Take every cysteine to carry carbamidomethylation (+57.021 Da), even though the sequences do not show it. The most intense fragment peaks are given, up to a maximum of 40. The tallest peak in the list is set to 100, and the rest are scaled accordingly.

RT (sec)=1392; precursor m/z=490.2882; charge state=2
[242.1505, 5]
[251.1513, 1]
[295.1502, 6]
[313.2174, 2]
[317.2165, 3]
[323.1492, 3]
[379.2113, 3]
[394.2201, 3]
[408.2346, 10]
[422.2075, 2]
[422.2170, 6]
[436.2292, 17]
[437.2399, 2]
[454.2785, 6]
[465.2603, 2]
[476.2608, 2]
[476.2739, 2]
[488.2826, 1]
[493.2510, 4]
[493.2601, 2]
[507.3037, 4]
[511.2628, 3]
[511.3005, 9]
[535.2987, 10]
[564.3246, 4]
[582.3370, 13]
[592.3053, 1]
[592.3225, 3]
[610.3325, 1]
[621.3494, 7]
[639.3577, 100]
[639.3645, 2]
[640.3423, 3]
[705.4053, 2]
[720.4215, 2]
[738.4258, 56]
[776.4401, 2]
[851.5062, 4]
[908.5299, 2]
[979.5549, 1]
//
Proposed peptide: AGLVGAGHLGK
Estimated probability: 99%
Runners-up: -
Modifications: none | Chemical formula: C43H74N14O12 | Intensity explained: 69% | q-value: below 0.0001 | Neutral mass: 978.562 Da | Order not shown by the fragments: G10-K11
Interpreted peaks: 242.1505 b3, 251.1513 internal-HL, 317.2165 y3, 323.1492 internal-GAGH, 379.2113 internal-AGHL, 408.2346 b10-H2O 2+, 454.2785 y4, 511.3005 y5, 582.3370 y6, 639.3577 y7, 738.4258 y8, 776.4401 b9, 851.5062 y9, 908.5299 y10

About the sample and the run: Species of origin: Chryseobacterium nematophagum. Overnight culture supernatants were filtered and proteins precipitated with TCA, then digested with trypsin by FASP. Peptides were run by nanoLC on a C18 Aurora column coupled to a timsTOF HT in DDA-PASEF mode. The sample: material: culture supernatant (secreted proteins); time: overnight culture; extract: TCA precipitation. Proteolysis: trypsin. These spectra were measured on timsTOF HT.